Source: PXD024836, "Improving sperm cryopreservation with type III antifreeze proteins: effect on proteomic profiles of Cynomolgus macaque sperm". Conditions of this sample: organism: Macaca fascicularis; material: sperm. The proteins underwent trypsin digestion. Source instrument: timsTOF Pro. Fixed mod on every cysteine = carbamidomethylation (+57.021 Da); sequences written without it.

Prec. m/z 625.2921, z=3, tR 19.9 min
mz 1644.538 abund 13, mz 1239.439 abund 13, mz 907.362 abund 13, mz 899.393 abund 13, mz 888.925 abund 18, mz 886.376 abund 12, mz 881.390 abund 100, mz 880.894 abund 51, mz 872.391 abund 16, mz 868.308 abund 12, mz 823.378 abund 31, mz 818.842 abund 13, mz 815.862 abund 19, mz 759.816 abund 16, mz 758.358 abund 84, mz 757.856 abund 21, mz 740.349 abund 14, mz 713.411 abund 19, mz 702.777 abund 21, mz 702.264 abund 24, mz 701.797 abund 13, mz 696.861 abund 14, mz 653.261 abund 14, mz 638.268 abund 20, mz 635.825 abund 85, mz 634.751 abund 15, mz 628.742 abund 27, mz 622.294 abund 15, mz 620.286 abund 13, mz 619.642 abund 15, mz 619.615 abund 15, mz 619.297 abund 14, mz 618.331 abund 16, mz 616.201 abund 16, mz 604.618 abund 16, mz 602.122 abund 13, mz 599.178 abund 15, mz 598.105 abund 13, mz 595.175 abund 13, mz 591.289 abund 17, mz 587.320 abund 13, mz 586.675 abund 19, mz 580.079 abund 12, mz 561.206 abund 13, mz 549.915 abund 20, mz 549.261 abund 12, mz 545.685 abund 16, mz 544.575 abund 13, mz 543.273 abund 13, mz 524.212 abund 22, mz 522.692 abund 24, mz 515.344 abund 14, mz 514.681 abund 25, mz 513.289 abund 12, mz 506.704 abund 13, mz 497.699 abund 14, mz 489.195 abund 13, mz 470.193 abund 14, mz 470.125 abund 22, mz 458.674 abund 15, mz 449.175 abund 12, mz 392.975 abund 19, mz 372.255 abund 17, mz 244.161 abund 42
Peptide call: LDMEDHRDEDFVKPK 99%
Modified residues: none; Calculated monoisotopic mass: 1872.8676 Da; Error: -7.0 ppm; Share of listed intensity explained: 41%; Bonds covered: 10 of 14; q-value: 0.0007; Measured neutral mass: 1872.854 Da; Specificity: one end was not made by the enzyme
Fragment matches: y14++ iso1 (881.390), y10++ (635.825), y14++ (880.894), y2 (244.161), y13++ (823.378), b10++ (628.742), b11++ (702.264), int DHRD (524.212), y12++ (757.856), b13++ (815.862), y3 (372.255), y14-NH3++ (872.391), parent-NH3+++ (619.615), parent-H2O+++ (619.297), b8-H2O++ (497.699), b8++ (506.704), b4 (489.195), b10-NH3 (1239.439)